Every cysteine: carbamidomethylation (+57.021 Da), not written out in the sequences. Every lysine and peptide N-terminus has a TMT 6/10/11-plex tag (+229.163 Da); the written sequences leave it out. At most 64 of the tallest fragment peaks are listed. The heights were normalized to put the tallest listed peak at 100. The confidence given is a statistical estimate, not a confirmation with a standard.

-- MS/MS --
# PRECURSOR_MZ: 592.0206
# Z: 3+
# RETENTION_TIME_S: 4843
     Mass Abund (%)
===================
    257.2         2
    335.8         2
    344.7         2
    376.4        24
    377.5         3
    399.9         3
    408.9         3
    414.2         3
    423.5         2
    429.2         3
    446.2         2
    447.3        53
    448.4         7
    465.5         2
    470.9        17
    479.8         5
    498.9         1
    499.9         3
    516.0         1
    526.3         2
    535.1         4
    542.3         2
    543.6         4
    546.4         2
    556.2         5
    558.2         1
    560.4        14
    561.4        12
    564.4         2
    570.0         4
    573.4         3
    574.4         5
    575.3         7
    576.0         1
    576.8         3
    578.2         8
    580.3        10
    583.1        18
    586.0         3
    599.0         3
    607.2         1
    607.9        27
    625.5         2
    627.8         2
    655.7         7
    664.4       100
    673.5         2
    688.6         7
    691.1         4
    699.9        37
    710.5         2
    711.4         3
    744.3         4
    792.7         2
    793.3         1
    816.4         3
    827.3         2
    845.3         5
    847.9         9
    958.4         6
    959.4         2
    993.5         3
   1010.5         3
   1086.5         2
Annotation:
mz,ion
664.4,b10^2
447.3,y2
699.9,b11^2
607.9,b9^2
376.4,y1
470.9,b7-18^2
560.4,y3
448.4,y2+i
688.6,y4
958.4,b7
479.8,b7^2
845.3,b6
744.3,b5
816.4,y5
377.5,y1+i
1086.5,b8
673.5,b4
959.4,b7+i
Candidate: ENLSATLQQLAK
How sure: very high, 99%
Matched intensity: 65% | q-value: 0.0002 | Source protein: C-type lectin domain family 1 member B (Clec1b, Q9JL99) | Protein's organism: Mus musculus | Observed mass: 1773.040 Da | Order not fixed by the main ion series: E1-S4

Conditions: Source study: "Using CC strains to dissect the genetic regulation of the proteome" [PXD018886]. The biological material was derived from Mus musculus. enzyme=trypsin. Instrument used: Orbitrap Fusion Lumos. Fragmentation used: CID. Low-resolution MS/MS; allow 0.5 m/z on fragment masses.